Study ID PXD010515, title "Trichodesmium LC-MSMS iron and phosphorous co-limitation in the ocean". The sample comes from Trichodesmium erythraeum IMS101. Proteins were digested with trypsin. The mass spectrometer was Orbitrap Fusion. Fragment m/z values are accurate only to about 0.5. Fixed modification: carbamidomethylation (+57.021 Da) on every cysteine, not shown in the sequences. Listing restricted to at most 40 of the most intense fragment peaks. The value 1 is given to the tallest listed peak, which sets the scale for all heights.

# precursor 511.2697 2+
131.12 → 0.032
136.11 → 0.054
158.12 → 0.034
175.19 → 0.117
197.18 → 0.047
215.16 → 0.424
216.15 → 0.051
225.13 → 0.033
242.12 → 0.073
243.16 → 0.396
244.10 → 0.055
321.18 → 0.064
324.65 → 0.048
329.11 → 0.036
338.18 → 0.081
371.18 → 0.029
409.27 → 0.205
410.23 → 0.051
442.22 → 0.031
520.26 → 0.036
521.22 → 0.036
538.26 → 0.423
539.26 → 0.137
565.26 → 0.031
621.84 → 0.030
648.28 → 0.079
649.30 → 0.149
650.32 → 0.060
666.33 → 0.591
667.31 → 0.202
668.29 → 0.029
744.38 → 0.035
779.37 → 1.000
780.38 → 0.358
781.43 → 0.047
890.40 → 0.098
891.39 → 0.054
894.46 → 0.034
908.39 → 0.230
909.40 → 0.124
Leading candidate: LEIQEAYR
Assignment confidence: secure
Other possibilities: none in contention
Modifications: none
Elemental formula: C45H72N12O15
Calculated monoisotopic mass: 1020.5240 Da
Precursor error: +0.8 ppm
Bond coverage: 6 of 7
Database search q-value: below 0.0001
Source protein: Uncharacterized protein (Tery_1547, Q115J7)
Species: Trichodesmium erythraeum
Observed mass: 1020.525 Da
Order taken from the database: A6-Y7
Peak assignments:
- 136.11: imm. Y
- 158.12: y1-NH3
- 175.19: y1
- 215.16: a2
- 225.13: b2-H2O
- 243.16: b2
- 321.18: y2-NH3
- 338.18: y2 or b3-H2O
- 409.27: y3
- 410.23: y3 isotope
- 520.26: y4-H2O
- 538.26: y4
- 539.26: y4 isotope
- 648.28: y5-H2O
- 649.30: y5-NH3
- 650.32: y5-NH3 isotope
- 666.33: y5
- 779.37: y6
- 780.38: y6 isotope
- 890.40: y7-H2O
- 908.39: y7
- 909.40: y7 isotope